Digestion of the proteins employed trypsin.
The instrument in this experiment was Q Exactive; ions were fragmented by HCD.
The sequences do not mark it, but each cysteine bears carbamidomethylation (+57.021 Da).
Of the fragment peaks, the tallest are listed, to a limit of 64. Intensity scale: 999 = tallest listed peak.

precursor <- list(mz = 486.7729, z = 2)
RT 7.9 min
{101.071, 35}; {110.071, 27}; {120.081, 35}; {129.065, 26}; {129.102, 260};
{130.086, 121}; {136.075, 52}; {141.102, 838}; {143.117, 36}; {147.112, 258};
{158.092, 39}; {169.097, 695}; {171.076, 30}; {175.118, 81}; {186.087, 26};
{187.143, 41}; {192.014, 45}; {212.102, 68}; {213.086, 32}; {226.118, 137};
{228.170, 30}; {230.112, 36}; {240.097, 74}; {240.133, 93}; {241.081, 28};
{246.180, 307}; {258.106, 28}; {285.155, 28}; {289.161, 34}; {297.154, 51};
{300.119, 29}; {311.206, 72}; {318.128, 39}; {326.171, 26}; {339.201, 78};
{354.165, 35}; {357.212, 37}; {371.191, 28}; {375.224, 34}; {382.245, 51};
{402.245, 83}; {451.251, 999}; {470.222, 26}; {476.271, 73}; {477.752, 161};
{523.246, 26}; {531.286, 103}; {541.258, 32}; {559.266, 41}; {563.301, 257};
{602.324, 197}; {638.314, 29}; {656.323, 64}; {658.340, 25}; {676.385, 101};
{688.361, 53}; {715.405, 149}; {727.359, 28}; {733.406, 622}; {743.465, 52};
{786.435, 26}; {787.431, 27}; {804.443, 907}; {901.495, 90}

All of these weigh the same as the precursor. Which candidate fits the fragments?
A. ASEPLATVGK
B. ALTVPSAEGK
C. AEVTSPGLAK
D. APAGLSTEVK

D; APAGLSTEVK. b and y ion matches: 3 for A, 3 for B, 3 for C and 14 for D.

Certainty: almost certain
Annotation: 101.071 = internal AG-CO | 129.065 = internal AG | 129.102 = y1-H2O | 130.086 = y1-NH3 | 141.102 = a2 | 147.112 = y1 | 169.097 = b2 | 226.118 = internal PAG | 228.170 = y2-H2O | 240.133 = b3 | 246.180 = y2 | 297.154 = b4 | 300.119 = internal STE-H2O | 318.128 = internal STE | 339.201 = internal PAGL | 357.212 = y3-H2O | 375.224 = y3 | 451.251 = y9^2 | 476.271 = y4 | 563.301 = y5 | 676.385 = y6 | 727.359 = b8 | 733.406 = y7 | 786.435 = y8-H2O | 804.443 = y8 | 901.495 = y9